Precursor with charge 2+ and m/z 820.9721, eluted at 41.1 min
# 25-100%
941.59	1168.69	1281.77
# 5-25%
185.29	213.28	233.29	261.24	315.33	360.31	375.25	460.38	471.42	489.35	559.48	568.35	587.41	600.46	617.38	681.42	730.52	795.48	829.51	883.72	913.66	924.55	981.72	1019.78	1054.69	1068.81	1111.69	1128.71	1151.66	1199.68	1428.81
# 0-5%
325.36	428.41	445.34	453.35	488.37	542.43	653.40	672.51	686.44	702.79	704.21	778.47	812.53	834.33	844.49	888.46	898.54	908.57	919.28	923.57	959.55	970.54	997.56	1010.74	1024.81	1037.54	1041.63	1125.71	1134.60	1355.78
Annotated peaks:
261.24,y2 +NK
489.35,y4 +DL
617.38,y5 +Q
730.52,y6 +L
844.49,y7 +N
941.59,y8 +P
1054.69,y9 +L
1111.69,y10 +G
1168.69,y11 +G
1281.77,y12 +L
1428.81,y13 +F
213.28,b2 +VL
360.31,b3 +F
587.41,b6 +LGG
1024.81,b10
600.46,y5-NH3
923.57,y8-H2O
924.55,y8-NH3
1037.54,y9-NH3
1151.66,y11-NH3
185.29,a2
445.34,a4
559.48,a6
672.51,a7
Best match: VLFLGGLPNLQDLNK 99%
Mods: none; Chemical formula: C76H125N19O21; Intensity explained: 62%; Backbone bonds with an ion: 11 of 14; Order not fixed by the main ion series: V1-L2, D12-L13, N14-K15

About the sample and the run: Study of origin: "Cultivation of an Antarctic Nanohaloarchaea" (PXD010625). Sample conditions: run type: fraction series; organism: Candidatus Nanohaloarchaeum antarcticus with Halorubrum lacusprofundi (enrichment co-culture); material: cells (whole cell protein extract); extract: SDS-PAGE gel slice, in-gel trypsin digest; fraction: gel slice below 52 kDa. The digest was prepared with trypsin. MS/MS acquired on Orbitrap Fusion Lumos. Fragment m/z values are accurate only to about 0.5.